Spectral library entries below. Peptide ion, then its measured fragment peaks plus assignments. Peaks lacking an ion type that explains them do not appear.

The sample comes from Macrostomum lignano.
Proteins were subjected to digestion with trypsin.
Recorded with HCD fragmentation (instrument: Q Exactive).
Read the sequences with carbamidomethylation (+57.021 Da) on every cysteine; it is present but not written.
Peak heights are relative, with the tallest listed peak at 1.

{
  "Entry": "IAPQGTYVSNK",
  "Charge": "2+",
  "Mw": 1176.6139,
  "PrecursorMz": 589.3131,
  "mz_array": [101.0715,129.1024,130.0863,136.0757,141.1024,147.1128,157.1336,169.0976,185.1285,198.1241,226.1185,244.1291,261.1562,283.1398,322.1396,348.1877,439.7216,447.2565,488.7412,497.2541,547.2520,610.3188,646.3201,768.3888,879.4197,896.4474,993.4984],
  "intensity_array": [0.19,0.82,0.18,0.19,0.10,0.30,0.93,0.04,0.37,0.36,1.00,0.09,0.24,0.18,0.09,0.46,0.14,0.21,0.25,0.97,0.09,0.13,0.10,0.76,0.13,0.18,0.20],
  "ann": ["Q immonium","y(1)-H2O","y(1)-NH3","Y immonium","AP-CO internal","y(1)","a(2)","AP internal","b(2)","PQ-CO internal","PQ internal","y(2)-NH3","y(2)","PQG internal","GTY internal","y(3)","y(8)-H2O++","y(4)","y(9)-NH3++","y(9)++","PQGTY internal","y(5)","PQGTYV internal","y(7)","y(8)-NH3","y(8)","y(9)"]
}
Est. probability: 99%

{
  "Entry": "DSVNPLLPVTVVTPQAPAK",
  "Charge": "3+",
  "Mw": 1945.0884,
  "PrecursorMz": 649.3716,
  "mz_array": [101.0714,129.1026,147.1129,175.0713,201.1236,203.0669,284.1242,297.1557,306.1794,315.2030,324.2285,325.1868,386.2397,611.3517,712.4009,739.4006,811.4677,1011.5841,1207.7029],
  "intensity_array": [0.29,0.30,0.23,0.18,0.44,0.21,0.47,0.35,0.26,0.63,0.23,0.28,0.31,1.00,0.58,0.32,0.48,0.20,0.23],
  "ann": ["Q immonium","y(1)-H2O","y(1)","a(2)","y(2)-NH3","b(2)","b(3)-H2O","PQA internal","y(6)++","y(3)","PLL internal","NPL internal","y(4)","y(6)","y(7)","b(7)","y(8)","y(10)","y(12)"]
}
Est. probability: 99%

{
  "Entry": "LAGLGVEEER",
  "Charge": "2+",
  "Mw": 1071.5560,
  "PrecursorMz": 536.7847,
  "mz_array": [102.0553,157.1334,158.0922,175.1189,185.1284,242.1497,304.1613,433.2040,562.2465,661.3141,718.3356,831.4185,888.4412,959.4788],
  "intensity_array": [0.12,0.70,0.12,0.55,0.87,0.63,0.24,0.10,0.26,0.14,1.00,0.10,0.74,0.30],
  "ann": ["E immonium","a(2)","y(1)-NH3","y(1)","b(2)","b(3)","y(2)","y(3)","y(4)","y(5)","y(6)","y(7)","y(8)","y(9)"]
}
Est. probability: 99%